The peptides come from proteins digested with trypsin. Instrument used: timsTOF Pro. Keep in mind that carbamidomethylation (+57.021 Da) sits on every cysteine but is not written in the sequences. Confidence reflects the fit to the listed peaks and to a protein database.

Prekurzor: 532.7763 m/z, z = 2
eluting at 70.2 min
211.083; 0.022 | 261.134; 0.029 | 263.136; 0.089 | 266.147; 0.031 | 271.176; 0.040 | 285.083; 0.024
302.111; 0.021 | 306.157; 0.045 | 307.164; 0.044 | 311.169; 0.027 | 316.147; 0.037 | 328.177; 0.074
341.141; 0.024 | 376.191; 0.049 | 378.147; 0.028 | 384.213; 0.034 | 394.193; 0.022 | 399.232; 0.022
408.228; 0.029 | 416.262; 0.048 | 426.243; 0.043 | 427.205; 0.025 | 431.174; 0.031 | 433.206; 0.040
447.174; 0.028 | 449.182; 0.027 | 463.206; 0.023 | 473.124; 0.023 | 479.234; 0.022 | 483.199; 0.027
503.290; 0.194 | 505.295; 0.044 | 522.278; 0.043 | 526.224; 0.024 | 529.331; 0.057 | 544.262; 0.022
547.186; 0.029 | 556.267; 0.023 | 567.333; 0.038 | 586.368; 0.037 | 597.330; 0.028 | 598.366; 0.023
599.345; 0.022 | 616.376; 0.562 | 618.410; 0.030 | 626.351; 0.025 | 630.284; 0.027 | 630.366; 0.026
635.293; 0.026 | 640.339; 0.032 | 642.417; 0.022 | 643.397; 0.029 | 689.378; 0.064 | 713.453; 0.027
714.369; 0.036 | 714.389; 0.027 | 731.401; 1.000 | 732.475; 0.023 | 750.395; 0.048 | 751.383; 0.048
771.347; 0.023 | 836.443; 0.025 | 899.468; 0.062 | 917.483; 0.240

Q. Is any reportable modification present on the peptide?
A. No modification to report.

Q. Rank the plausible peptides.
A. FWDLSQLR
Reliability: 99%

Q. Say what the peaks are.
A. y2-NH3 (271.176) | WD internal (302.111) | a2 (306.157) | b2-H2O (316.147) | y3-NH3 (399.232) | y3 (416.262) | b3-H2O (431.174) | b3 (449.182) | y4 (503.290) | b4-H2O (544.262) | y5-H2O (598.366) | y5-NH3 (599.345) | y5 (616.376) | y6-NH3 (714.369) | y6 (731.401) | y7-H2O (899.468) | y7 (917.483)

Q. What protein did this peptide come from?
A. Uncharacterized protein LOC113109397 isoform X1 (LOC113109397, A0A6P6Q5E9, Carassius auratus), residues 572 to 579 (other genes whose proteins hold it: 3).

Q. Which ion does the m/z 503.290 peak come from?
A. At m/z 503.290: y4, corresponding to the last 4 residues (SQLR), charge 1+.

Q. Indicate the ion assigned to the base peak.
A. What appears at m/z 731.401 is y6, namely the last 6 residues (DLSQLR), charge 1+.

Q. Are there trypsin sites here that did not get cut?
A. Zero missed sites.